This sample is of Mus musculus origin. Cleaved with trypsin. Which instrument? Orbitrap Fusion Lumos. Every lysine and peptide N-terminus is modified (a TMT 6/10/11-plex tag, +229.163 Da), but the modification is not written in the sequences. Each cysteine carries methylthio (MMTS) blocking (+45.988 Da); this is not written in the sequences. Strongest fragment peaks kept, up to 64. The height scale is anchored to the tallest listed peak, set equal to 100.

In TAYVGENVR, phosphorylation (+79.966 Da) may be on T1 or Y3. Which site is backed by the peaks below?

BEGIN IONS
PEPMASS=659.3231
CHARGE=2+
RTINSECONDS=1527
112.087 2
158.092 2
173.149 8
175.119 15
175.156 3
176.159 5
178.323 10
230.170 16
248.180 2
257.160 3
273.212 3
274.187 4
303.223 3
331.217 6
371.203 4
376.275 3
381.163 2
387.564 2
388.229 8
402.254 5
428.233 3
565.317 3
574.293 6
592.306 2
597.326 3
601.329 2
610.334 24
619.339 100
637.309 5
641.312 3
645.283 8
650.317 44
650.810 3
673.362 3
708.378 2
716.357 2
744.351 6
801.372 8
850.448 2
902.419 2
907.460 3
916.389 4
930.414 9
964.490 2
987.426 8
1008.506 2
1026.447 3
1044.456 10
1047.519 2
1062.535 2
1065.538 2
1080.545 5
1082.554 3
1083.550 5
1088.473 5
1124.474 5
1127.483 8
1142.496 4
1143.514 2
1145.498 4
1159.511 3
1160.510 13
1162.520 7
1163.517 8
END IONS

Take b1 at 331.217, b2 at 402.254 and y8 at 987.426: this evidence fits Y3 and not T1. Y3 is the modified position, so the peptide reads TAY(ph)VGENVR.

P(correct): 99%
Fragment assignments: R-NH3 immonium (112.087), y1-NH3 (158.092), y1 (175.119), whole tag (230.170), y2-NH3 (257.160), y2 (274.187), a1 (303.223), b1 (331.217), y3-NH3 (371.203), y3 (388.229), b2 (402.254), y5 (574.293), parent-H3PO4 2+ (610.334), b3 (645.283), parent-H2O 2+ (650.317), parent-NH3 2+ (650.810), y6 (673.362), a4 (716.357), b4 (744.351), b5 (801.372), a6 (902.419), y7 (916.389), b6 (930.414), y8 (987.426), b7-H2O (1026.447), b7 (1044.456)